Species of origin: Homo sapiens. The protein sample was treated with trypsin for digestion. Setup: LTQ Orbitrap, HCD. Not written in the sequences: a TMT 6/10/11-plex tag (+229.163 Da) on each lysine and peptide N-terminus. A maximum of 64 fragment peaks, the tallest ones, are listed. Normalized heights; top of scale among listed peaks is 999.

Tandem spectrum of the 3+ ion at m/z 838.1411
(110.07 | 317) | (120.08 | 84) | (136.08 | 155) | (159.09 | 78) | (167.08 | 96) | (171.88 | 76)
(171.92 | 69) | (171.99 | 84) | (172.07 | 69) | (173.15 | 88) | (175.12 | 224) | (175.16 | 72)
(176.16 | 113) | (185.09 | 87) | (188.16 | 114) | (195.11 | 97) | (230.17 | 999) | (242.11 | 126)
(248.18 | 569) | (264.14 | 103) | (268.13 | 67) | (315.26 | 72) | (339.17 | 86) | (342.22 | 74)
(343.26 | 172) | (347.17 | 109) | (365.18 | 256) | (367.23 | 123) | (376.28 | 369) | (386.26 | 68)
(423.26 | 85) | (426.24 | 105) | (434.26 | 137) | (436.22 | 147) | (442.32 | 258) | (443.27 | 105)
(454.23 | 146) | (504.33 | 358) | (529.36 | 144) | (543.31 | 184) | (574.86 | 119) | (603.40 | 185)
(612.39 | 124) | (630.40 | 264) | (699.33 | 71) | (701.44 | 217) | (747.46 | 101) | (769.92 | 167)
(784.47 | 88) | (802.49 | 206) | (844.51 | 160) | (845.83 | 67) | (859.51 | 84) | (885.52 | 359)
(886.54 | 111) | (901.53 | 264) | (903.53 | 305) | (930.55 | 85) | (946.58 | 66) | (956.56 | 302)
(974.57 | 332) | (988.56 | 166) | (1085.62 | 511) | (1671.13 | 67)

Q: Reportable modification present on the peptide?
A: No reportable modification.

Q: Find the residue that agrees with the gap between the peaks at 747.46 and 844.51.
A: It works out to 97.05, which fits proline (P) (residue mass 97.05).

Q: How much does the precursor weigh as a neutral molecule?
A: 2511.401 Da, where the mass equals 3 times (m/z − 1.00728).

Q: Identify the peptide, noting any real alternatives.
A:
1. LVSTATTAPPSTAPSGPGSVQK [almost certain, 99%]

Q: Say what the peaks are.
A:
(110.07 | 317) none | (120.08 | 84) none | (136.08 | 155) none | (159.09 | 78) none | (167.08 | 96) PS-H2O internal | (171.88 | 76) none
(171.92 | 69) none | (171.99 | 84) none | (172.07 | 69) none | (173.15 | 88) none | (175.12 | 224) none | (175.16 | 72) none
(176.16 | 113) none | (185.09 | 87) PS internal | (188.16 | 114) none | (195.11 | 97) PP internal | (230.17 | 999) intact tag | (242.11 | 126) PSG internal
(248.18 | 569) none | (264.14 | 103) none | (268.13 | 67) none | (315.26 | 72) a1 | (339.17 | 86) PSGP internal | (342.22 | 74) none
(343.26 | 172) b1 | (347.17 | 109) none | (365.18 | 256) none | (367.23 | 123) none | (376.28 | 369) y1 | (386.26 | 68) none
(423.26 | 85) none | (426.24 | 105) none | (434.26 | 137) none | (436.22 | 147) none | (442.32 | 258) b2 | (443.27 | 105) none
(454.23 | 146) PPSTA internal | (504.33 | 358) y2 | (529.36 | 144) b3 | (543.31 | 184) y9(2+) | (574.86 | 119) none | (603.40 | 185) y3
(612.39 | 124) b4-H2O | (630.40 | 264) b4 | (699.33 | 71) none | (701.44 | 217) b5 | (747.46 | 101) y5 | (769.92 | 167) y14(2+)
(784.47 | 88) b6-H2O | (802.49 | 206) b6 | (844.51 | 160) y6 | (845.83 | 67) none | (859.51 | 84) none | (885.52 | 359) b7-H2O
(886.54 | 111) none | (901.53 | 264) y7 | (903.53 | 305) b7 | (930.55 | 85) none | (946.58 | 66) a8 | (956.56 | 302) b8-H2O
(974.57 | 332) b8 | (988.56 | 166) y8 | (1085.62 | 511) y9 | (1671.13 | 67) none

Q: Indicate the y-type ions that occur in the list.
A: y1, y2, y3, y5, y6, y7, y8, y9 and y14.

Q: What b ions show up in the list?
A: b1, b2, b3, b4, b5, b6, b7 and b8.

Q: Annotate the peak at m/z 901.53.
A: Ion: y7. m/z: 901.53. Corresponds to the last 7 residues (GPGSVQK), charge 1+.